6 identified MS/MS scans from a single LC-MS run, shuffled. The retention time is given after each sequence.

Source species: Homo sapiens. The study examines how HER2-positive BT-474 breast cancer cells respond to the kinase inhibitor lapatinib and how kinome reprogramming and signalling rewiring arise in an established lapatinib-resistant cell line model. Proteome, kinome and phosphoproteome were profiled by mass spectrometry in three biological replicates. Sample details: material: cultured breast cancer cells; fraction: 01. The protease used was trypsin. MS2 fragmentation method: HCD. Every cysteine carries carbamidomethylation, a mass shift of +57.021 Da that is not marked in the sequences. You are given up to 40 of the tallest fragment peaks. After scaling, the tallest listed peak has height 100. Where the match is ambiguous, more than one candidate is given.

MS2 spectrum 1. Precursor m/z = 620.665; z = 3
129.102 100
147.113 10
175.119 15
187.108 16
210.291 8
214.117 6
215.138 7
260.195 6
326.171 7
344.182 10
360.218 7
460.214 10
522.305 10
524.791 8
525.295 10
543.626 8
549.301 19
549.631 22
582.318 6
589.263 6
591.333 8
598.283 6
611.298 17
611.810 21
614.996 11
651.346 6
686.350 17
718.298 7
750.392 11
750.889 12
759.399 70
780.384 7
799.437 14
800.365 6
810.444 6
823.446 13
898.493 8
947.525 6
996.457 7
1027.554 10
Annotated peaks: y1 +K 147.113 | y2 +L 260.195 | y5 +HGH 591.333 | y6²⁺ +K 360.218 | y8 +LD 947.525 | y13²⁺ 759.399 | y14²⁺ +K 823.446 | y14³⁺ 549.301 | y15³⁺ +V 582.318 | b7 800.365 | y1-H2O 129.102 | y9-NH3²⁺ 522.305 | y13-H2O²⁺ 750.392 | y13-NH3²⁺ 750.889 | b3-NH3 326.171 | a2 187.108 | parent-NH3³⁺ 614.996 | y14³⁺+i 549.631
ID: DVKPDNMLLDKHGHLK
Estimated confidence: 0.99
Elution time: 47.5 minutes

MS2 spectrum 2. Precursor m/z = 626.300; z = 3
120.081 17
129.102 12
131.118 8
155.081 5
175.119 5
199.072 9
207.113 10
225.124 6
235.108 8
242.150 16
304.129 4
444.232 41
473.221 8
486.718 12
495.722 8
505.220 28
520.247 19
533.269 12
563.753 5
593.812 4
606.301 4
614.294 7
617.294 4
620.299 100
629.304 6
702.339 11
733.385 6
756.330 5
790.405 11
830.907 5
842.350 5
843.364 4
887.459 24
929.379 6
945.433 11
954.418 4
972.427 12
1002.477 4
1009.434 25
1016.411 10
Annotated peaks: y1 +R 175.119 | y5 533.269 | y6 +S 620.299 | y7 +I 733.385 | y8 +G 790.405 | y9 +P 887.459 | y9²⁺ 444.232 | y10 +D 1002.477 | y14²⁺ 702.339 | y16²⁺ +EK 830.907 | b9²⁺ 495.722 | b12²⁺ +PGI 629.304 | b2-H2O 199.072 | b9-H2O 972.427 | b9-H2O²⁺ 486.718 | b11-H2O²⁺ 563.753 | PG internal 155.081
ID: [+42.0106]-SSEKDSAKDPGISGEATR
Estimated confidence: 0.99
Elution time: 26.3 minutes

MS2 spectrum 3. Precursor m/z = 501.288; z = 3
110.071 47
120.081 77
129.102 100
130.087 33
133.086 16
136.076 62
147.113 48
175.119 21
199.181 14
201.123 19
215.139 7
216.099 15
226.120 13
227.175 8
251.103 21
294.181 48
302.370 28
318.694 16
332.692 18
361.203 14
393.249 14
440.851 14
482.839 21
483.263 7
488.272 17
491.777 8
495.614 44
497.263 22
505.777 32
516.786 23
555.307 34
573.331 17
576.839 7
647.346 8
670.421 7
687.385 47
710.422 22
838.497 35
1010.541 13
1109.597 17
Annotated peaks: y1 +K 147.113 | y2 +F 294.181 | y3 +V 393.249 | y6 +FAV 710.422 | y9²⁺ +HGA 488.272 | y10²⁺ +G 516.786 | y11²⁺ +I 573.331 | y13²⁺ +DL 687.385 | b6²⁺ 332.692 | b7²⁺ +G 361.203 | b10 +AFA 1010.541 | b10²⁺ 505.777 | b11 +V 1109.597 | b11²⁺ 555.307 | y1-H2O 129.102 | y1-NH3 130.087 | b2-H2O 226.120 | b6-NH3 647.346 | b10-NH3²⁺ 497.263 | parent-NH3³⁺ 495.614 | LI-CO internal 199.181 | LI internal 227.175 | Imm-H 110.071 | Imm-F 120.081
ID: KDLIGHGAFAVVFK
Estimated confidence: 0.99
Elution time: 81.1 minutes

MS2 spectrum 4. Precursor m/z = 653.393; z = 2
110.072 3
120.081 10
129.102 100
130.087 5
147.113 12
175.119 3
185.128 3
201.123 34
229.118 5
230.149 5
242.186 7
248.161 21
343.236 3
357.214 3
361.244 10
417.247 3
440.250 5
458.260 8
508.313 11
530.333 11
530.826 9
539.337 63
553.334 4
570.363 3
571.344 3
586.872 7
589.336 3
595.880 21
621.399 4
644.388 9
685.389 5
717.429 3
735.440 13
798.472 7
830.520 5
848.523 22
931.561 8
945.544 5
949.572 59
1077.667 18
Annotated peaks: y1 +K 147.113 | y2 +T 248.161 | y3 +L 361.244 | y4 +F 508.313 | y5 +I 621.399 | y6 +N 735.440 | y7 +L 848.523 | y8 +T 949.572 | y9 +K 1077.667 | y9²⁺ 539.337 | y10²⁺ +I 595.880 | b2 +DI 229.118 | b3 +K 357.214 | b4 +T 458.260 | b5 +L 571.344 | b6 +N 685.389 | b7 +I 798.472 | b8 +F 945.544 | y1-H2O 129.102 | y1-NH3 130.087 | y2-H2O 230.149 | y3-H2O 343.236 | y6-H2O 717.429 | y7-H2O 830.520 | y8-H2O 931.561 | y9-H2O²⁺ 530.333 | y9-NH3²⁺ 530.826 | y10-H2O²⁺ 586.872 | b4-H2O 440.250 | b5-H2O 553.334 | a2 201.123 | parent-H2O²⁺ 644.388 | IK internal 242.186 | Imm-F 120.081
ID: DIKTLNIFLTK
Estimated confidence: 0.99
Elution time: 93.2 minutes

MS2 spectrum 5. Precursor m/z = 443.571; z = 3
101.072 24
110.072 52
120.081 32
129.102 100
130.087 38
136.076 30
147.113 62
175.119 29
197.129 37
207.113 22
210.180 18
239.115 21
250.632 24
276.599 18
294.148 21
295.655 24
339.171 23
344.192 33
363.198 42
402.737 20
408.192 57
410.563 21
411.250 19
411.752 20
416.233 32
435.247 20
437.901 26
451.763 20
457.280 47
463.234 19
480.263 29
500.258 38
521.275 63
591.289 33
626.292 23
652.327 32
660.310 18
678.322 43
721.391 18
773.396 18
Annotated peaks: y1 +K 147.113 | y2 +M[+15.9949] 294.148 | y3 +N 408.192 | y4 +I 521.275 | y6 +SI 721.391 | y1-H2O 129.102 | y1-NH3 130.087 | y3-CH4SO 344.192 | y4-CH4SO 457.280 | b4-NH3 463.234 | b5-NH3 591.289 | b5-H2O²⁺ 295.655 | b6-NH3 678.322 | b6-H2O²⁺ 339.171 | a1 101.072 | TH internal 239.115 | Imm-H 110.072
ID: QLTHQSIINM[+15.9949]K
Estimated confidence: 0.99
Elution time: 36.3 minutes

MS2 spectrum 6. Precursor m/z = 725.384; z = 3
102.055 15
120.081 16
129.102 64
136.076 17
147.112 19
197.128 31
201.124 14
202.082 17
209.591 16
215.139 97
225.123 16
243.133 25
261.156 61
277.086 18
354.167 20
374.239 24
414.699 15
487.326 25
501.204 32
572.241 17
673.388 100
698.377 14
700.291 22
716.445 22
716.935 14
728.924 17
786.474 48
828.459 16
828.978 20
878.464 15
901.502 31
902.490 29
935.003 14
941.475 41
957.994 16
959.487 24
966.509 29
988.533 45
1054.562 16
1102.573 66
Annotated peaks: y1 +K 147.112 | y2 +N 261.156 | y3 +I 374.239 | y4 +L 487.326 | y6 +GE 673.388 | y7 +L 786.474 | y8 +D 901.502 | y9 +S 988.533 | y10 +N 1102.573 | y13²⁺ +KLL 728.924 | y17²⁺ 966.509 | b2 +EI 243.133 | b8 959.487 | y1-H2O 129.102 | y17-NH3²⁺ 957.994 | b2-H2O 225.123 | b3-H2O 354.167 | b4-H2O 501.204 | b5-H2O 572.241 | b6-H2O 700.291 | b7-H2O²⁺ 414.699 | b8-H2O 941.475 | b9-H2O 1054.562 | a1 102.055 | a2 215.139 | NS internal 202.082 | EM[+15.9949] internal 277.086
ID: EIEM[+15.9949]AQKLLNSDLGELINK
Estimated confidence: 0.99
Elution time: 95.9 minutes